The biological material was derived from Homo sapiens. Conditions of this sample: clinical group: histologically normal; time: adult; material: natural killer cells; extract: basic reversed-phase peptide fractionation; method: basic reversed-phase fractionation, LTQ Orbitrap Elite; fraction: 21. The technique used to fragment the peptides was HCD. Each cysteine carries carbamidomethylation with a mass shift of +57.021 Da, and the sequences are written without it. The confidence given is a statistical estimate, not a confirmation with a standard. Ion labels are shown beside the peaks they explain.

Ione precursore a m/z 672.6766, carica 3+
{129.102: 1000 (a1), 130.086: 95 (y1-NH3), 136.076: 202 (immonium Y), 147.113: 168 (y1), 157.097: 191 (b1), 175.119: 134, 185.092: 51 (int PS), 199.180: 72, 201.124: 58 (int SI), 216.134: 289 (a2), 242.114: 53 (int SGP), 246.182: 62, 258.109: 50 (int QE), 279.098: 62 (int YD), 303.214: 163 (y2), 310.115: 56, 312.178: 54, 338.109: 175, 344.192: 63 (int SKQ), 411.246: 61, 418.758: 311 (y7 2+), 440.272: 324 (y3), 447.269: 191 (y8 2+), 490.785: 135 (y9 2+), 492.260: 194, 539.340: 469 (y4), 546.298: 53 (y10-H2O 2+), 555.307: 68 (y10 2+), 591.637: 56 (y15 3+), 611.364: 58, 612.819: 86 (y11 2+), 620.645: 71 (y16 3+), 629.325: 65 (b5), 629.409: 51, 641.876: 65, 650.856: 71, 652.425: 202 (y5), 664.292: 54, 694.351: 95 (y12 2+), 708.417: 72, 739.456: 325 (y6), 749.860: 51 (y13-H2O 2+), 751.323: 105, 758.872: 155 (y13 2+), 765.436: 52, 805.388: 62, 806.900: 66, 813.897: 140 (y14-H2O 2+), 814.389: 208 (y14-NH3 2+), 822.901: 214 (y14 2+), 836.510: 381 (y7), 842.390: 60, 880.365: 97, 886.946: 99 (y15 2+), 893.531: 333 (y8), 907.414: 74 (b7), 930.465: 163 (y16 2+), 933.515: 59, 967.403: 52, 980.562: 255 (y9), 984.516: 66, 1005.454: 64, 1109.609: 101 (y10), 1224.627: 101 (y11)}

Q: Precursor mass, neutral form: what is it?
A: First m/z − 1.00728, then × 3: 2015.008 Da.

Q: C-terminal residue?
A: That is lysine (K).

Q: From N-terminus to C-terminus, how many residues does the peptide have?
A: It has 17 residues.

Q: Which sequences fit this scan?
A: [Carbamyl]-ISKQEYDESGPSIVHRK, almost certain, 99%